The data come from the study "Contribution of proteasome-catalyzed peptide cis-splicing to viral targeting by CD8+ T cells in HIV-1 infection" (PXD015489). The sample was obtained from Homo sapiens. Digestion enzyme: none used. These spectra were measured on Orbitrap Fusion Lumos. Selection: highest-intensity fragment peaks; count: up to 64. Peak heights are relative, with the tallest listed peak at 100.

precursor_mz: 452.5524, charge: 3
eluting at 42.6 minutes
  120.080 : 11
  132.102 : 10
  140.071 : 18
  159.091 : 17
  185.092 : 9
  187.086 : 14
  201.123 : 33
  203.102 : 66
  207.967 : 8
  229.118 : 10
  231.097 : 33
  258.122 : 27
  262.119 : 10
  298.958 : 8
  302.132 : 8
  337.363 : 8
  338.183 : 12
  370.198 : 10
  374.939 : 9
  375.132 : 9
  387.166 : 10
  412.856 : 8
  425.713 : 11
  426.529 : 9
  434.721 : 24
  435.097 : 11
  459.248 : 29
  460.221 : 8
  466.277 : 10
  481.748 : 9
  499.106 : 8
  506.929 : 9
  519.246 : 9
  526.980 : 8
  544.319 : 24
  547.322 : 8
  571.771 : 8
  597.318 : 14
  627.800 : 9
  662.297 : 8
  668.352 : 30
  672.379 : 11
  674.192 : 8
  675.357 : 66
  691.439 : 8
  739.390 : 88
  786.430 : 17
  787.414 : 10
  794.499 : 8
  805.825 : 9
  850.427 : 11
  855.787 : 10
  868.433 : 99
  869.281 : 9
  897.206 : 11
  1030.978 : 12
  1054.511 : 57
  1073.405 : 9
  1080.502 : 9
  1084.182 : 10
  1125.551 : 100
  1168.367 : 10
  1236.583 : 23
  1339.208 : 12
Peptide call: TEAWEAAMKRY, 99%
Modifications: none; Formula: C60H90N16O18S; Error: +1.0 ppm; Matched intensity: 56%; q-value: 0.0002; Observed mass: 1354.635 Da; Stretches of unproven order: R10-Y11
Interpreted peaks: 338.183 -> y2; 466.277 -> y3; 597.318 -> y4; 668.352 -> y5; 739.390 -> y6; 370.198 -> y6²⁺; 868.433 -> y7; 434.721 -> y7²⁺; 1054.511 -> y8; 1125.551 -> y9; 627.800 -> y10²⁺; 231.097 -> b2; 302.132 -> b3; 850.427 -> y7-H2O; 425.713 -> y7-H2O²⁺; 519.246 -> y8-NH3²⁺; 1236.583 -> y10-H2O; 203.102 -> a2; 258.122 -> internal AW; 387.166 -> internal EAW; 159.091 -> immonium W